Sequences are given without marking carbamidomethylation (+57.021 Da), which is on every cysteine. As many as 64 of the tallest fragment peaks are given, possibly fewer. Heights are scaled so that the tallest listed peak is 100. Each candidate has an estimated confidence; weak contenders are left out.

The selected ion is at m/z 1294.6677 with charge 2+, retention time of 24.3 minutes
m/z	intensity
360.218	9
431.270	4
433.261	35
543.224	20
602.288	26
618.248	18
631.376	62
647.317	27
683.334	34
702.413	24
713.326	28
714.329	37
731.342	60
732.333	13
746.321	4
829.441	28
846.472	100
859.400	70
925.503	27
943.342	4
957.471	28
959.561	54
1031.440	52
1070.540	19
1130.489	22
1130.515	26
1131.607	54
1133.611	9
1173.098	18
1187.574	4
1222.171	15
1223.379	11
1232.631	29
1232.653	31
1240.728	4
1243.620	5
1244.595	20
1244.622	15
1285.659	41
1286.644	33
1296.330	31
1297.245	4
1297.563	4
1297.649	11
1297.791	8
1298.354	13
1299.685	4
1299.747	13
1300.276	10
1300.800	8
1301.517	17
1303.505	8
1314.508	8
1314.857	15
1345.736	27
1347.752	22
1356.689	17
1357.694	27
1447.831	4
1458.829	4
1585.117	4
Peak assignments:
y(3) +NVK: 360.22
y(4) +A: 431.27
y(6) +SI: 631.38
y(7) +A: 702.41
y(9) +GS: 846.47
y(10) +L: 959.56
y(12) +GD: 1131.61
y(13) +T: 1232.65
y(14) +I: 1345.74
y(15) +I: 1458.83
b(6): 618.25
b(7) +I: 731.34
b(8) +Q: 859.40
b(10) +GD: 1031.44
b(11) +V: 1130.52
b(12) +I: 1243.62
b(13) +I: 1356.69
y(9)-17: 829.44
y(22)-17^2+: 1070.54
b(5)-18: 543.22
b(7)-18: 713.33
prec-18^2+: 1285.66
b(13) 13C: 1357.69
Best hit: LTGCEGIQGDVIITGDLGSASIANVK
Conf.: very strong
PTMs: only the fixed ones | Molecular formula: C109H186N30O40S | Calculated mass: 2587.3163 Da | Precursor mass error: +1.7 ppm | Intensity explained: 57% | Cleavages seen: 14 of 25 | From protein: Cell wall protein ECM33 (BOH78_2174, A0A099P168) | Protein positions: 61-86

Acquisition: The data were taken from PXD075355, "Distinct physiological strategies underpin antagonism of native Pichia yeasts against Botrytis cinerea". Organisms in this study: Pichia kudriavzevii and Pichia kluyveri. The study examines the physiological strategies by which native Pichia yeasts antagonise the grey mould fungus Botrytis cinerea. Proteomes of Pichia kluyveri and Pichia kudriavzevii grown in mono-culture were profiled by label-free proteomics; only one run per species is deposited here. The sample: material: cells from culture; treatment: mono-culture. The protease here was trypsin. The peptides were measured on timsTOF Pro.